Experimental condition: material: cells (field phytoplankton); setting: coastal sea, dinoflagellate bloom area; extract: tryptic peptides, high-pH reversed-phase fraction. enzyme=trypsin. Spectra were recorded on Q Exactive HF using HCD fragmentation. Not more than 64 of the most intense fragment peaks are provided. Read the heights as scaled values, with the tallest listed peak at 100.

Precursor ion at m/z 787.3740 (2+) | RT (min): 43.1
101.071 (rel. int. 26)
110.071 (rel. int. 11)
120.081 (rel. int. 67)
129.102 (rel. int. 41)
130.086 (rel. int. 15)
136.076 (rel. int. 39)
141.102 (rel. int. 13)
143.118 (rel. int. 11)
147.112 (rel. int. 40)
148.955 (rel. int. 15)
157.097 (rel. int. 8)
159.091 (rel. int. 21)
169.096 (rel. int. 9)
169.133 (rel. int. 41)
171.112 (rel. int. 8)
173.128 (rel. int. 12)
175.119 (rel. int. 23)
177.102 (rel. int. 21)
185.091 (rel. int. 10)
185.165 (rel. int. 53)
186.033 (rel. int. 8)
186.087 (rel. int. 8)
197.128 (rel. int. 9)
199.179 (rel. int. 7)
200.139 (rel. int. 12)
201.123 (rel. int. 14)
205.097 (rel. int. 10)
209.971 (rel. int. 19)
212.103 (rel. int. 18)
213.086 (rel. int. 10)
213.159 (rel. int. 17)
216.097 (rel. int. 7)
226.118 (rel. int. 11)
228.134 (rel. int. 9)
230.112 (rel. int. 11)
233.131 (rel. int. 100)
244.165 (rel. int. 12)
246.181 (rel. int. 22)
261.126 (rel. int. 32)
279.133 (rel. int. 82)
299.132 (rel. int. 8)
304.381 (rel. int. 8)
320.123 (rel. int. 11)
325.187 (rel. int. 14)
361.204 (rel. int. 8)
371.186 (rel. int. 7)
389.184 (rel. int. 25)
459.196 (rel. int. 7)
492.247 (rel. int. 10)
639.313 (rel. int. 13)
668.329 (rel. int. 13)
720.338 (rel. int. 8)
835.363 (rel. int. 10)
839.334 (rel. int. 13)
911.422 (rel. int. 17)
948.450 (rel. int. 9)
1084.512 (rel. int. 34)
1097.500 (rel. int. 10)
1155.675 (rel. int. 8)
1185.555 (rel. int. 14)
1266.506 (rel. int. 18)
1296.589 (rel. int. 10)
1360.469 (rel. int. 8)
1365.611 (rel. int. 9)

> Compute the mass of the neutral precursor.
M = (m/z − 1.00728) × 2 = 1572.733 Da.

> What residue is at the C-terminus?
K, lysine.

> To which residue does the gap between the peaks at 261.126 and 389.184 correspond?
Taking the difference yields 128.058, in agreement with glutamine (Q), residue mass 128.059.

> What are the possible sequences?
M[+15.9949]IQTPNSFFMDVK (confident)

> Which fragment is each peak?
{"y(1)": 147.112, "y(2)": 246.181, "y(3)": 361.204, "y(4)": 492.247, "y(5)": 639.313, "y(9)": 1084.512, "y(10)": 1185.555, "b(2)": 261.126, "b(3)": 389.184, "y(1)-18": 129.102, "y(1)-17": 130.086, "y(11)-17": 1296.589, "b(2)-64": 197.128, "b(3)-64": 325.187, "a(2)": 233.131, "int. PNS": 299.132, "Imm-Q": 101.071, "Imm-F": 120.081}

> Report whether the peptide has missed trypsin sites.
No.

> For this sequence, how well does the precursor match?
Against the calculated m/z of 787.3731, the error is +1.1 ppm.

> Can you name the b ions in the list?
b2 and b3.

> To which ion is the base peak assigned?
The peak at m/z 233.131 belongs to a(2), i.e. the first 2 residues (MI), charge 1+, minus CO.